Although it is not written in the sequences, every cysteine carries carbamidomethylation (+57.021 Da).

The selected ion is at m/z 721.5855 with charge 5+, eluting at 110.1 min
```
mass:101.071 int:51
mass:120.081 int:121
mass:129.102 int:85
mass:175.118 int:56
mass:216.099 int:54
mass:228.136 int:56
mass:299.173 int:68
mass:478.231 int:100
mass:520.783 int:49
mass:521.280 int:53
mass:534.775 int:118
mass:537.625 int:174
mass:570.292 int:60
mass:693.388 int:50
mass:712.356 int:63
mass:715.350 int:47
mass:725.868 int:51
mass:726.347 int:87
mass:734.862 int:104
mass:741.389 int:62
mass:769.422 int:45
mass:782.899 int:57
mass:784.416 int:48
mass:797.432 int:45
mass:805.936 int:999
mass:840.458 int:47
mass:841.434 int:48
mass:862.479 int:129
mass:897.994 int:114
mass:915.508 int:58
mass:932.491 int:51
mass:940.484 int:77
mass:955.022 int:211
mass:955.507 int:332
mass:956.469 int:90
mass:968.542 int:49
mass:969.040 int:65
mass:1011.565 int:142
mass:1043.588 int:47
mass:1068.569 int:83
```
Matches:
- TNDRPSIGNLAGANSLLNALPEEVIQQT[-18.0106]FNLRR (0.25)
- TNDRPSIGNLAGANSLLNALPEE[-18.0106]VIQQTFNLRR (0.10)
Localization is not certain.
Fragment annotation (top candidate): immonium Q at 101.071 | immonium F at 120.081 | y1 at 175.118 | b2 at 216.099 | internal NLA at 299.173 | b9 2+ at 478.231 | b10 2+ at 534.775 | b11 2+ at 570.292 | y11 2+ at 693.388 | b15-H2O 2+ at 725.868 | b15-NH3 2+ at 726.347 | b15 2+ at 734.862 | b16-NH3 2+ at 782.899 | y13-H2O 2+ at 797.432 | b19 2+ at 940.484 | y16 2+ at 955.507

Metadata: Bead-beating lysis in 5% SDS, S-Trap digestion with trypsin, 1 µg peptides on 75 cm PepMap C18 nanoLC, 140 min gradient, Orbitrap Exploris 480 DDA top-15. Experimental condition: material: tempeh; extract: SDS lysate, S-Trap tryptic peptides. Protease used: trypsin. Note that the data were acquired on Orbitrap Exploris 480 with HCD fragmentation.